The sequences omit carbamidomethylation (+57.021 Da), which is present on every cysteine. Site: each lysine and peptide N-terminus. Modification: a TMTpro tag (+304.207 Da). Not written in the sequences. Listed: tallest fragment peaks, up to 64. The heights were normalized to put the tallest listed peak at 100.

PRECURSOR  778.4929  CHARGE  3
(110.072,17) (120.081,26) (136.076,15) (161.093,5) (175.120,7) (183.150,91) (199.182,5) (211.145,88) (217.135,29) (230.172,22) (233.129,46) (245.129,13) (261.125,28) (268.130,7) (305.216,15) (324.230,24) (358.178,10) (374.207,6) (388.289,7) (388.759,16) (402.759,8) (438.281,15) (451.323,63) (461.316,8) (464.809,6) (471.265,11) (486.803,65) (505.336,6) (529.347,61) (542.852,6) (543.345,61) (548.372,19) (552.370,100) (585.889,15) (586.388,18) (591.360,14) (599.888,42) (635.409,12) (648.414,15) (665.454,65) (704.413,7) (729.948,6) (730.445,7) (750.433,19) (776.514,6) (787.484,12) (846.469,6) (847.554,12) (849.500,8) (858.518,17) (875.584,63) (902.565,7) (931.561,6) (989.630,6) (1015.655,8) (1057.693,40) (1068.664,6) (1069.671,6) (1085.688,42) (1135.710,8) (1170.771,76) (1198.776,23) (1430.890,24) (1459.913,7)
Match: RFPVAPLIPYPLITK - very high, 99%
Mods: only the fixed ones
Precursor mass error: +1.6 ppm
Intensity explained: 77%
Bond coverage: 11 of 14
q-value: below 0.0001
Stretches of unproven order: F2-V4, P11-L12
Labelled peaks:
(110.072,17)(?) (120.081,26)(imm F) (136.076,15)(imm Y) (161.093,5)(?) (175.120,7)(?) (183.150,91)(internal-PL-CO) (199.182,5)(?) (211.145,88)(internal-PL) (217.135,29)(internal-FP-CO) (230.172,22)(?) (233.129,46)(internal-PY-CO) (245.129,13)(internal-FP) (261.125,28)(internal-PY) (268.130,7)(?) (305.216,15)(tag ion) (324.230,24)(y3-H2O++) (358.178,10)(internal-PYP) (374.207,6)(internal-IPY) (388.289,7)(?) (388.759,16)(?) (402.759,8)(b4++) (438.281,15)(b5++) (451.323,63)(y1) (461.316,8)(b1) (464.809,6)(?) (471.265,11)(internal-IPYP) (486.803,65)(b6++) (505.336,6)(?) (529.347,61)(?) (542.852,6)(?) (543.345,61)(b7++) (548.372,19)(?) (552.370,100)(y2) (585.889,15)(?) (586.388,18)(?) (591.360,14)(b2-NH3) (599.888,42)(b8++) (635.409,12)(?) (648.414,15)(b9++) (665.454,65)(y3) (704.413,7)(?) (729.948,6)(b10++) (730.445,7)(b10++ M+1) (750.433,19)(?) (776.514,6)(?) (787.484,12)(b4-NH3) (846.469,6)(?) (847.554,12)(?) (849.500,8)(?) (858.518,17)(b5-NH3) (875.584,63)(y5) (902.565,7)(?) (931.561,6)(?) (989.630,6)(?) (1015.655,8)(?) (1057.693,40)(a7) (1068.664,6)(b7-NH3) (1069.671,6)(b7-NH3 M+1) (1085.688,42)(b7) (1135.710,8)(y7) (1170.771,76)(a8) (1198.776,23)(b8) (1430.890,24)(?) (1459.913,7)(?)

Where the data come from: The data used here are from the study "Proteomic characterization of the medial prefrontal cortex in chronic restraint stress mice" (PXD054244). The sample was prepared from Mus musculus. Protein cleavage by trypsin. Analysis was carried out on Orbitrap Fusion Lumos.